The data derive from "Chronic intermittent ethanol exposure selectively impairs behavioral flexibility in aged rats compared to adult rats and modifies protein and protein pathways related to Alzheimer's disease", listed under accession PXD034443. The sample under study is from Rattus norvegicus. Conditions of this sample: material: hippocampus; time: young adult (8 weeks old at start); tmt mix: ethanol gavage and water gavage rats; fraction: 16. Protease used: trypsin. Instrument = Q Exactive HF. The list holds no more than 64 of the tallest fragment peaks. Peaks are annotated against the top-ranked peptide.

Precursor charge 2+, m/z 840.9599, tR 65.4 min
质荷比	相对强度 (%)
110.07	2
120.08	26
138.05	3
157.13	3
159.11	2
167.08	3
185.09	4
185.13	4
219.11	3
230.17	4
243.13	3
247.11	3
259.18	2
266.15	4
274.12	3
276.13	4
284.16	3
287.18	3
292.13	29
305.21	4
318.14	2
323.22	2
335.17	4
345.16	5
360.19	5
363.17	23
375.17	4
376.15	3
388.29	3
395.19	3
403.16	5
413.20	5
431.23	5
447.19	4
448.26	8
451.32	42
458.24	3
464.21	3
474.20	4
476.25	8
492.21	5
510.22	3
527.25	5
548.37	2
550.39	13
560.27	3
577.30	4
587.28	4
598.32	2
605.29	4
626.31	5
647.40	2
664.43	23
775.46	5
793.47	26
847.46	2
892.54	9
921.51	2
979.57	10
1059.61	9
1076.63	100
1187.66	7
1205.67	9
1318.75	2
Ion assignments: 120.08: imm(F); 157.13: internal-AL-28; 167.08: internal-PS-18; 185.09: internal-PS; 185.13: internal-AL; 219.11: internal-FA; 243.13: internal-LE; 266.15: internal-PSV-18; 274.12: b(3)-18; 276.13: internal-GFA; 284.16: internal-PSV; 292.13: b(3); 305.21: tag ion; 335.17: a(4); 345.16: b(4)-18; 363.17: b(4); 413.20: internal-EPSV; 448.26: a(5); 451.32: y(1); 458.24: b(5)-18; 476.25: b(5); 527.25: internal-PSVEN; 550.39: y(2); 577.30: a(6); 587.28: b(6)-18; 605.29: b(6); 626.31: internal-PSVENV; 647.40: y(3)-17; 664.43: y(3); 775.46: y(4)-18; 793.47: y(4); 892.54: y(5); 979.57: y(6); 1059.61: y(7)-17; 1076.63: y(7); 1187.66: y(8)-18; 1205.67: y(8); 1318.75: y(9)
Candidates: {"SGFALEPSVENVK[TMTpro]": "99%"}
Molecular formula: C69[13C]7H122N16[15N]2O24
Theoretical neutral mass: 1679.9055 Da
Source protein: Protein phosphatase 1B (Ppm1b, P35815)
Taxon: Rattus norvegicus
Observed mass: 1679.905 Da